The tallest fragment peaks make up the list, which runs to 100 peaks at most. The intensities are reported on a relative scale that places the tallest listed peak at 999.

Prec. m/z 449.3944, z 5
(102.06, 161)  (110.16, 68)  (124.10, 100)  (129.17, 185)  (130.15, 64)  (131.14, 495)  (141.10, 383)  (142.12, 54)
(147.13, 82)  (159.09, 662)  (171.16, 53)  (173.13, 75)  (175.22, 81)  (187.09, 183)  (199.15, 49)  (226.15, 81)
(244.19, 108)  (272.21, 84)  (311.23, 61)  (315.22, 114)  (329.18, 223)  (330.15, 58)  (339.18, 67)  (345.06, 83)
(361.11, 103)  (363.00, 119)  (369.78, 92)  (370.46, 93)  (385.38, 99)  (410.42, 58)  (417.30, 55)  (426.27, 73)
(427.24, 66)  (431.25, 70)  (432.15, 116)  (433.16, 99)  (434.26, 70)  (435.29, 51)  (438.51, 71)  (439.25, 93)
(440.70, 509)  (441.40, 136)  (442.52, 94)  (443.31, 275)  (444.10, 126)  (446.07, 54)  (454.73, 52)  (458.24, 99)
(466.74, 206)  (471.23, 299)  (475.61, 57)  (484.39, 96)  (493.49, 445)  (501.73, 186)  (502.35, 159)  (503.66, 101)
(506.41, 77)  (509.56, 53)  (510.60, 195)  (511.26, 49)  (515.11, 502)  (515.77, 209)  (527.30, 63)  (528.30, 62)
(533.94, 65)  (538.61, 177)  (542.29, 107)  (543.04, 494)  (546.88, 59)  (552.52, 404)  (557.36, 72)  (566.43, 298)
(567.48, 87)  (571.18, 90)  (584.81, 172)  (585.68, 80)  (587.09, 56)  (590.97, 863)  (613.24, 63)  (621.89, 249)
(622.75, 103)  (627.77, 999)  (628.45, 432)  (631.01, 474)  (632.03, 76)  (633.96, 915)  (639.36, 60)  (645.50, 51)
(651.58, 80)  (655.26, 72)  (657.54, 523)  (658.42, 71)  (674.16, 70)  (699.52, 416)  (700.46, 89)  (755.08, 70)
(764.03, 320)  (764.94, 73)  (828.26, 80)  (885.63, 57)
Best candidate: GESAEDKEHEEGRDSEEGPR (99%)
Modifications: none
Elemental formula: C87H135N29O41
Theoretical neutral mass: 2241.9370 Da
Precursor mass error: -0.6 ppm
Share of listed intensity explained: 36%
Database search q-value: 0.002
Matched peaks:
  110.16 H immonium
  159.09 a2
  175.22 y1
  187.09 b2
  272.21 y2
  311.23 y3-H2O
  329.18 y3
  345.06 b4
  458.24 y4
  466.74 y12^3
  552.52 y14^3
  566.43 y10^2
  571.18 b6-H2O
  590.97 y15^3
  631.01 y11^2
  633.96 y16^3
  657.54 y17^3
  674.16 y6
  699.52 y12^2
  764.03 y13^2
  885.63 y15^2

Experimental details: Protease used: trypsin. Peptides were fragmented with HCD. Fragment tolerance: 0.5 m/z.